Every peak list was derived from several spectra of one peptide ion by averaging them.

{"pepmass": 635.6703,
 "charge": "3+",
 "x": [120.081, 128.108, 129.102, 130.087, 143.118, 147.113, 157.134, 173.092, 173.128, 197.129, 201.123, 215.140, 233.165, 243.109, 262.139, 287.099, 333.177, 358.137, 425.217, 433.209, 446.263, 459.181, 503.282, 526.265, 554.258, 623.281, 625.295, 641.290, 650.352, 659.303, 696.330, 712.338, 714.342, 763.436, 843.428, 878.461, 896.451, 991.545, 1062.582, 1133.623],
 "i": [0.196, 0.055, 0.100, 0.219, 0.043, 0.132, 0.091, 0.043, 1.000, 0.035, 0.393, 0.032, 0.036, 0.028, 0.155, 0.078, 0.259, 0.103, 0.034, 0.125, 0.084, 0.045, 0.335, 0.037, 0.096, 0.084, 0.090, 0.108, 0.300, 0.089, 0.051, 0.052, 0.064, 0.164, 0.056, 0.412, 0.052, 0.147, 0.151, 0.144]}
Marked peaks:
  147.113 y1 +K
  262.139 y2 +D
  333.177 y3 +A
  446.263 y4 +I
  503.282 y5 +G
  650.352 y6 +F
  763.436 y7 +L
  878.461 y8 +D
  991.545 y9 +I
  1062.582 y10 +A
  1133.623 y11 +A
  201.123 b2 +SI
  659.303 b8
  843.428 b10 +LA
  129.102 y1-18
  130.087 y1-17
  425.217 b6-18
  641.290 b8-18
  896.451 b11-18
  173.128 a2
  197.129 int TL-18
  215.140 int TL
  243.109 int AGGG
  287.099 int GGGD
  433.209 int DLFG
  120.081 imm(F)
Suggested sequence: SIAGGGDTLAAIDLFGIADK (0.99)
Backbone bonds with an ion: 13 of 19
Source protein: Phosphoglycerate kinase (pgk, P0A799)
Taxon: Escherichia coli

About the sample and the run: The sample derives from Escherichia coli. Fragmentation = HCD.